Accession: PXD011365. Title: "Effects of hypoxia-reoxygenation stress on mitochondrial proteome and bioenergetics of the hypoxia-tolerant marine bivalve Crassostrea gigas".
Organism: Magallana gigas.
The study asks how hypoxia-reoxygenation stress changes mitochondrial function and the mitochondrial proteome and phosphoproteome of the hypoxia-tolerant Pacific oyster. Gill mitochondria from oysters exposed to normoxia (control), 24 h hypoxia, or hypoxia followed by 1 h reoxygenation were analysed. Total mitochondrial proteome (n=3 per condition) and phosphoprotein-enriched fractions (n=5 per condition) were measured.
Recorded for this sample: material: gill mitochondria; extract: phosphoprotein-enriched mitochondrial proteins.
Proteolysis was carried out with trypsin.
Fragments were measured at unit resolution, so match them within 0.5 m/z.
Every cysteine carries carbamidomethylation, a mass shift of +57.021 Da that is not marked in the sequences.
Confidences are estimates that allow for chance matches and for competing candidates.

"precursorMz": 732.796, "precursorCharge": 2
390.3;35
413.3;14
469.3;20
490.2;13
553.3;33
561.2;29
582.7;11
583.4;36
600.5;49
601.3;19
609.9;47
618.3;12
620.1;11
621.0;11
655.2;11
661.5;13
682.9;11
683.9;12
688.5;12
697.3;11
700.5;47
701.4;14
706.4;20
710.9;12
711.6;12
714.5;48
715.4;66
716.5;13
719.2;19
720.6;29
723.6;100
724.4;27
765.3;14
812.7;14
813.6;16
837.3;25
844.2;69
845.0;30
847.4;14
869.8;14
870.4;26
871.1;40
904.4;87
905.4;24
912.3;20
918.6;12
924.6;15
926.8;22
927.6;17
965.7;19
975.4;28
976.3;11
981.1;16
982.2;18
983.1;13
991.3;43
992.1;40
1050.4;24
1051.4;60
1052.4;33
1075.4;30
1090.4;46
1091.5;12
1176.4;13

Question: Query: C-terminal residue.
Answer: R, that is, arginine.

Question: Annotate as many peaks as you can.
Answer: 390.3 y3; 553.3 y4; 700.5 y5; 847.4 y6; 904.4 y7; 975.4 y8; 1090.4 y9; 609.9 y10^2; 490.2 b4; 561.2 b5; 618.3 b6; 765.3 b7; 912.3 b8; 1075.4 b9; 1176.4 b10; 723.6 parent-18^2; 701.4 y5 isotope; 905.4 y7 isotope; 976.3 y8 isotope; 1091.5 y9 isotope

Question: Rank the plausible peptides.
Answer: DMQDAGM[+15.9949]FYTNR
Chance of being right: 99%

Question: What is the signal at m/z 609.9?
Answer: Assignment for m/z 609.9: y10^2, i.e. the last 10 residues (QDAGMFYTNR), charge 2+.